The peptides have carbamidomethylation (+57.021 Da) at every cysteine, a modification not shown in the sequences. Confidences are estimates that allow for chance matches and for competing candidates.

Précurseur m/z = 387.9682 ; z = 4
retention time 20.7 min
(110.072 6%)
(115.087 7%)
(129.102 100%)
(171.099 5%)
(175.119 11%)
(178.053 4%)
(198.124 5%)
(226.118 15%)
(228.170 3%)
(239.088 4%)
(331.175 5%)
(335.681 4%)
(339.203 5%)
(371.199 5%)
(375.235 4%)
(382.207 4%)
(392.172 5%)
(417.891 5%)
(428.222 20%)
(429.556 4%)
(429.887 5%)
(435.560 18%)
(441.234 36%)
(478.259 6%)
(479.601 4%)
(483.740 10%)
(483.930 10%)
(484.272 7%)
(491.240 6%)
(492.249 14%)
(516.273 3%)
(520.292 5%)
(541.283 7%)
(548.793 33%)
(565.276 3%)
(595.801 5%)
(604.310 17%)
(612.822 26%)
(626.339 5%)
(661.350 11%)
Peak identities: 175.119 y1 +R; 335.681 y5 2+; 371.199 y6 2+ +A; 428.222 y7 2+ +N; 492.249 y8 2+ +Q; 548.793 y9 2+ +L; 612.822 y10 2+ +Q; 661.350 y11 2+ +P; 441.234 y11 3+; 331.175 y11 4+; 483.930 y12 3+ +K; 228.170 b2 +VK; 516.273 y4-NH3; 483.740 y8-NH3 2+; 604.310 y10-NH3 2+; 339.203 b6-NH3 2+; 198.124 internal PQ-CO; 226.118 internal PQ; 110.072 immonium H
Sequence: VKPQLQNAHAMRR
Assignment confidence: 99%
Molecular formula: C65H113N25O17S; Error: -1.9 ppm; Bonds covered: 9 of 12; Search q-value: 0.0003; Source protein: Pogo transposable element with KRAB domain (POGK, Q9P215); Location: 237-249; Measured neutral mass: 1547.844 Da; Residues whose order the peaks leave open: H9-R12

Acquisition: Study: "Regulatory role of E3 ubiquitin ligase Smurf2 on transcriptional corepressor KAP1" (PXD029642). The sample material stems from Homo sapiens. Recorded for this sample: strain: HEK293T; material: cells; genotype: FLAG-KAP1 overexpression. Digestion enzyme: trypsin. Data were collected with HCD fragmentation on Q Exactive.